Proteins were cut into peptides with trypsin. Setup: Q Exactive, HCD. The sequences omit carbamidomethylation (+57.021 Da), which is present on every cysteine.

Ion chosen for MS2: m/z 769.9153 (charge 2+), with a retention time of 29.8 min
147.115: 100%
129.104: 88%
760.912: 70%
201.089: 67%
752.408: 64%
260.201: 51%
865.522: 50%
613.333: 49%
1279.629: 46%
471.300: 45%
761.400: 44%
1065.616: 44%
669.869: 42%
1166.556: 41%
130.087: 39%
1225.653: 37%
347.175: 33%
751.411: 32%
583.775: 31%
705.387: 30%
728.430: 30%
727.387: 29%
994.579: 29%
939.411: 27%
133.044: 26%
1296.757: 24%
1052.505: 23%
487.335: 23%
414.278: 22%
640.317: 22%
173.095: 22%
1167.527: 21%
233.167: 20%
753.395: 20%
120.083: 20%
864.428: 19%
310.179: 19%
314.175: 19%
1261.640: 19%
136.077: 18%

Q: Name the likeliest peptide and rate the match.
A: EALCAEHQINLIK
Match confidence: 99%
Runners-up: -

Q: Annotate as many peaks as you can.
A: 147.115 y1, 129.104 y1-H2O, 760.912 precursor-H2O++, 201.089 b2, 260.201 y2, 613.333 y10++, 1279.629 b11, 761.400 precursor-NH3++, 1065.616 y9, 669.869 y11++, 1166.556 b10, 130.087 y1-NH3, 1225.653 y10, 583.775 b10++, 705.387 y12++, 994.579 y8, 939.411 b8, 133.044 imm(C(cam)), 1052.505 b9, 487.335 y4, 640.317 b11++, 173.095 a2, 314.175 b3

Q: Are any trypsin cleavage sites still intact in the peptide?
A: It has none.

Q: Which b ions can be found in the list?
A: b2, b3, b8, b9, b10 and b11.

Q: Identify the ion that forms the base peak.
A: What appears at m/z 147.115 is y1, namely the last residue (K), charge 1+.

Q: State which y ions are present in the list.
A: y1, y2, y4, y8, y9, y10, y11 and y12.